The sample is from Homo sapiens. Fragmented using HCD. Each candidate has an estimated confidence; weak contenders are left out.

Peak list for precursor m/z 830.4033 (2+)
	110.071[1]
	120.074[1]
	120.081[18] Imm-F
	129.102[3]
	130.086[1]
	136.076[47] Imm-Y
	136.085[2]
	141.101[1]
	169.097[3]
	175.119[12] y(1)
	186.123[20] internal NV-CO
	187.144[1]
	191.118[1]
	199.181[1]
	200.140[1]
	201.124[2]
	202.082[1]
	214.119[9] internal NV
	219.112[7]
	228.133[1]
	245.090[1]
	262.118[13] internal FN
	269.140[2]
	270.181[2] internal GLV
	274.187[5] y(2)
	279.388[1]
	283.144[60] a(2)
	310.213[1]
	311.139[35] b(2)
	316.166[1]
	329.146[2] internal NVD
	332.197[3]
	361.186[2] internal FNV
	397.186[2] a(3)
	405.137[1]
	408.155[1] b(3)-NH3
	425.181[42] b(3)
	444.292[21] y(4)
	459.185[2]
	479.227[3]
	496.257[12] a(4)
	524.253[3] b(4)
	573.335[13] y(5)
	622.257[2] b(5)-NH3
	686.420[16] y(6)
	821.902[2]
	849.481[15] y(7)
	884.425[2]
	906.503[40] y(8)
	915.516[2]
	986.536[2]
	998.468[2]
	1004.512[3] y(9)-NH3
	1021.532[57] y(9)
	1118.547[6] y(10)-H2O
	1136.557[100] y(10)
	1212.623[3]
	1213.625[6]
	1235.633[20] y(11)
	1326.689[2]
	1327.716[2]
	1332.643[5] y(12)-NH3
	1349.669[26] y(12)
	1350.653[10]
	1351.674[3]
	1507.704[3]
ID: YFNVDN[Deamidated]GYLEGLVR (high, 99%)
Calculated monoisotopic mass: 1658.7940 Da; Error: -1.2 ppm; Matched intensity: 88%; Bonds covered: 11 of 13; Observed mass: 1658.792 Da; Order taken from the database: Y1-F2, G11-L12